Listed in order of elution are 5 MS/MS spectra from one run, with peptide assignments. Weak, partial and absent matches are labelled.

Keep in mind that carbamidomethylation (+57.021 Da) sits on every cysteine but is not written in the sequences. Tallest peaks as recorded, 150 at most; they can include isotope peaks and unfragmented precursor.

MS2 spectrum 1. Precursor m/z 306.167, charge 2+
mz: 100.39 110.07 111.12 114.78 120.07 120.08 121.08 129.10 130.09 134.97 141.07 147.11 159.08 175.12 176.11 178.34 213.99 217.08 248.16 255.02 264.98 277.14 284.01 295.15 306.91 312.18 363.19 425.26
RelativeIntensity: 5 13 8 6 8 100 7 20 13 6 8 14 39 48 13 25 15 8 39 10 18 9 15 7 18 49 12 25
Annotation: no assignments
First choice: none found

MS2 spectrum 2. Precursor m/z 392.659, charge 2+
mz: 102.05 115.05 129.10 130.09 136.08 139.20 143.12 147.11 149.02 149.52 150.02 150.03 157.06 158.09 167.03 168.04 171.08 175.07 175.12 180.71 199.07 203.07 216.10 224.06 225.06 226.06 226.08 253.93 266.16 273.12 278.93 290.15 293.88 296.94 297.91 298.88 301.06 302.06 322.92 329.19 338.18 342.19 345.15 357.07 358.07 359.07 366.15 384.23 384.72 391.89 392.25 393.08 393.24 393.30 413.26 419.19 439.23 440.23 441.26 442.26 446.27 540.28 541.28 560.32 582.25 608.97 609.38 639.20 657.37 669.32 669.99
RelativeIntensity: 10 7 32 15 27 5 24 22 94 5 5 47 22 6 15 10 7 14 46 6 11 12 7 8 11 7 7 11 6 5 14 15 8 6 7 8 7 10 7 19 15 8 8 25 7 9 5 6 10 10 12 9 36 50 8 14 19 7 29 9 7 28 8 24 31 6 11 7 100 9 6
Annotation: no assignments
First choice: unassigned

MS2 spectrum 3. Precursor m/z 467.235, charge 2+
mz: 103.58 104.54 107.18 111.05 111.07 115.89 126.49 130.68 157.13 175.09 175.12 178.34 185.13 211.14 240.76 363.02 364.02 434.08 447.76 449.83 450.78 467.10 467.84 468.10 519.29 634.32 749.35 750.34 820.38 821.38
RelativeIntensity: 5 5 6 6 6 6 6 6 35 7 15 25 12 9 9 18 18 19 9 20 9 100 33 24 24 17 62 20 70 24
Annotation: y4 (519.29), y5 +D (634.32), y7 +GE (820.38), y7 isotope (821.38)
First choice: IGEDRSEK [65%]; something else [35%]

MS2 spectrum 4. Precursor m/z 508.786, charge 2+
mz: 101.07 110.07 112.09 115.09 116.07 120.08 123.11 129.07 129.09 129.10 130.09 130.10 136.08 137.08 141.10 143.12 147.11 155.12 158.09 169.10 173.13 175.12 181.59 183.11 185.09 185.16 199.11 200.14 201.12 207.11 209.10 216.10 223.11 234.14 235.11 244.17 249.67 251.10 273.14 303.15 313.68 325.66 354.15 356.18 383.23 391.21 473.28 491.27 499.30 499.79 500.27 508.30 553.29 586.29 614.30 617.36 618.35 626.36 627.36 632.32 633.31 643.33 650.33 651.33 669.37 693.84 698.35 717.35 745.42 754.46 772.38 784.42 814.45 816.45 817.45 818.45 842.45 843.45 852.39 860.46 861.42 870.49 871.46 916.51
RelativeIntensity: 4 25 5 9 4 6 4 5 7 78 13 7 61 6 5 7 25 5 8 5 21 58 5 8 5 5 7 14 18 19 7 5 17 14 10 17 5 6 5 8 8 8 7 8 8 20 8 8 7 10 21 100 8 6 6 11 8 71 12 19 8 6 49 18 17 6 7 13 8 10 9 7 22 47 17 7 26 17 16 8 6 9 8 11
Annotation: no assignments
First choice: unassigned

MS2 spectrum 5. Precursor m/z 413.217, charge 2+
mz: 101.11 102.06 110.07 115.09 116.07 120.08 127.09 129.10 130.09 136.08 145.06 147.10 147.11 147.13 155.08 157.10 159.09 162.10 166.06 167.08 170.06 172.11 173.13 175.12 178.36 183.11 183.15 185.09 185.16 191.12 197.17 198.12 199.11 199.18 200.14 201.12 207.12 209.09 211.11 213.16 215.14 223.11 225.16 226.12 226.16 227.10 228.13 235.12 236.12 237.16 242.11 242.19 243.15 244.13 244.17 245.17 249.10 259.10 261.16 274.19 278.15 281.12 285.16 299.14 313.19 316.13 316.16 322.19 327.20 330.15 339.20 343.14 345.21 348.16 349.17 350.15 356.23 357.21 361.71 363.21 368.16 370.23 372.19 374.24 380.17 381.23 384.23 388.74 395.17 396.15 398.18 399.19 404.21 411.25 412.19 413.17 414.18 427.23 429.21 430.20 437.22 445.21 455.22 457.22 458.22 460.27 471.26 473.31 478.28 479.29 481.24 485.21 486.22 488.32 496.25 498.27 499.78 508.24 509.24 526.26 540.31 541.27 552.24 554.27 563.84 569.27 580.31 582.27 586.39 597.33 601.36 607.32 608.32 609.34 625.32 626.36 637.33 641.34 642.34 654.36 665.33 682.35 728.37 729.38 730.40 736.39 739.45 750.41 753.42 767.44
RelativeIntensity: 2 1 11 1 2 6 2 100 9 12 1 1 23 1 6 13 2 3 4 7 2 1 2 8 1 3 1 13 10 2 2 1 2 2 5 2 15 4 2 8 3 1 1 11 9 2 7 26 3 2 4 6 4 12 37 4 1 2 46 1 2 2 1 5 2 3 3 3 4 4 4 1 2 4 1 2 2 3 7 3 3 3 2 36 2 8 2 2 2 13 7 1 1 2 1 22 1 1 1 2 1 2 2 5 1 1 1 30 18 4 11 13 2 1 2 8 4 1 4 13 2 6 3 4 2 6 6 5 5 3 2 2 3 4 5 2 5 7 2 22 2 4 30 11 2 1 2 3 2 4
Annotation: no assignments
First choice: unidentified

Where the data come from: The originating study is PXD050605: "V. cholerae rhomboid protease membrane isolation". The sample derives from Vibrio cholerae O1 biovar El Tor str. N16961. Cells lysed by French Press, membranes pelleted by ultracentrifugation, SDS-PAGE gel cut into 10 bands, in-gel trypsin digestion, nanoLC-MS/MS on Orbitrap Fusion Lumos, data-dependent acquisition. For digestion, trypsin was used. Acquisition was done on Orbitrap Fusion Lumos.